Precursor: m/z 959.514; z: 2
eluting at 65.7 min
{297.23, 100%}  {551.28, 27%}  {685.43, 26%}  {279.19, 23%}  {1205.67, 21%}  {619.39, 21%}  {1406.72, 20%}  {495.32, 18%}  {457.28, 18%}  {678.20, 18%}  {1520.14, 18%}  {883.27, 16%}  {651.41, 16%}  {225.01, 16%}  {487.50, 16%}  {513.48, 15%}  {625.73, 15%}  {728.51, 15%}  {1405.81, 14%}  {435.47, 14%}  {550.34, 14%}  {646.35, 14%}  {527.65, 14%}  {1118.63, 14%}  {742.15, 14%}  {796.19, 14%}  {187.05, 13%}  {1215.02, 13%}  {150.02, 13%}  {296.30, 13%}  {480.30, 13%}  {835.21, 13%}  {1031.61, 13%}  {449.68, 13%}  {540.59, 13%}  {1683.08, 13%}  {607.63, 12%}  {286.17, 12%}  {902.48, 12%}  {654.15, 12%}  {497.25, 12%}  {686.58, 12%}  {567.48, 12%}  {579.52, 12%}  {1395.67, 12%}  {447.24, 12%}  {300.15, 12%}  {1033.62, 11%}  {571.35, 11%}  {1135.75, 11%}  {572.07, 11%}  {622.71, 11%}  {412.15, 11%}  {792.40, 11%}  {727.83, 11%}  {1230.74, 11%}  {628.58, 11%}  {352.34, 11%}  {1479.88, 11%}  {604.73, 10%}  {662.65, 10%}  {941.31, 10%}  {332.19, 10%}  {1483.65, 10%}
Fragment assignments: 1031.61: y10, 1118.63: y11, 1205.67: y12, 1405.81: y14, 902.48: y18++, 513.48: b6, 495.32: b6-H2O, 1483.65: b16-NH3, 685.43: a8
Interpretation: GGDGIITVSSVESALNIASK
Assignment confidence: very likely, 90%
Mods: none | Calculated mass: 1917.0055 Da | Intensity explained: 15% | Backbone bonds with an ion: 5 of 19 | Species: Nitrosopumilus maritimus

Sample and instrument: The analysed material came from Nitrosopumilus maritimus SCM1. Digestion protease: trypsin. Acquired on Orbitrap Fusion. The fragment scans are low resolution (about ±0.5 m/z).